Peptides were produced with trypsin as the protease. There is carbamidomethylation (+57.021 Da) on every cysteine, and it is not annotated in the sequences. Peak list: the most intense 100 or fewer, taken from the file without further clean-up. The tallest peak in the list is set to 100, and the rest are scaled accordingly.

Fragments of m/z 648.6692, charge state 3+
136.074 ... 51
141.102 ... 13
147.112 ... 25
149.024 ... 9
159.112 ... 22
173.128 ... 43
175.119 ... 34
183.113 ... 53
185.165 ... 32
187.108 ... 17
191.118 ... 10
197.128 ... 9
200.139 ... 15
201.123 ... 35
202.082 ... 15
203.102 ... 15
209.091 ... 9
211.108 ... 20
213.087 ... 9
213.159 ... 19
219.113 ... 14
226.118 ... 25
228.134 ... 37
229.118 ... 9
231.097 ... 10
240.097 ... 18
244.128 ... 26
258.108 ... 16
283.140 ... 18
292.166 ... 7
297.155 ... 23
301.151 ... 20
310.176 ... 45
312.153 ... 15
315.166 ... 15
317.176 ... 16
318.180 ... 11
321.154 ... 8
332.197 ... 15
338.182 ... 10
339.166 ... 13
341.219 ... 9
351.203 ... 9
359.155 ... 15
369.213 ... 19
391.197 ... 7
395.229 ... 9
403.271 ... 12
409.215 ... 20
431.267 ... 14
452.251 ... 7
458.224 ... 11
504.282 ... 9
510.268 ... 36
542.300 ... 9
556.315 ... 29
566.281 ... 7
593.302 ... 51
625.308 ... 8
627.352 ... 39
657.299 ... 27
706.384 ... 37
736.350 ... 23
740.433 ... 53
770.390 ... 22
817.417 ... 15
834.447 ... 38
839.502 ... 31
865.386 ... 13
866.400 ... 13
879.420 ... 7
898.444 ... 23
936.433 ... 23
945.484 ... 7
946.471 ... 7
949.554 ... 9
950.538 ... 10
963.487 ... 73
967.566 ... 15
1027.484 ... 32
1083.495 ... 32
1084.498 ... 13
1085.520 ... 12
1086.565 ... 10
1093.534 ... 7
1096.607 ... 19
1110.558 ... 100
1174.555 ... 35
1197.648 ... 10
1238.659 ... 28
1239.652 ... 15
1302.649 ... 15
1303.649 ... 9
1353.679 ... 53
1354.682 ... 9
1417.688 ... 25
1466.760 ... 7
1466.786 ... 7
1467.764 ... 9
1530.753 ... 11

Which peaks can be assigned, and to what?
175.119  y1 +R
338.182  y2 +Y
409.215  y3 +A
510.268  y4 +T
657.299  y5 +M[+15.9949]
770.390  y6 +I
898.444  y7 +Q
1027.484  y8 +E
1174.555  y9 +F
1302.649  y10 +K
1417.688  y11 +D
1530.753  y12 +I
228.134  b2 +IN
315.166  b3 +S
321.154  y2-NH3
593.302  y5-CH4SO
706.384  y6-CH4SO
834.447  y7-CH4SO
963.487  y8-CH4SO
1110.558  y9-CH4SO
1238.659  y10-CH4SO
1353.679  y11-CH4SO
1466.760  y12-CH4SO
211.108  b2-NH3
297.155  b3-H2O
200.139  a2
283.140  internal NSV-H2O
301.151  internal NSV
391.197  internal DKF
504.282  internal IDKF
136.074  Imm-Y
1239.652  y10-CH4SO M+1
1303.649  y10 M+1
1354.682  y11-CH4SO M+1
1467.764  y12-CH4SO M+1

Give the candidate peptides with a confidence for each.
- INSVIDKFEQIM[+15.9949]TAYR (prob. 0.99)

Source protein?
Oligomycin sensitivity conferral protein (G4LWT1), residues 113 to 128.

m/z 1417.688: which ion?
The signal at m/z 1417.688 corresponds to y11, namely the last 11 residues (DKFEQIMTAYR), charge 1+.

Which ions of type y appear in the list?
y1, y2, y3, y4, y5, y6, y7, y8, y9, y10, y11 and y12.

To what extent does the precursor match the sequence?
The theoretical m/z is 648.6680, which gives an error of +1.8 ppm.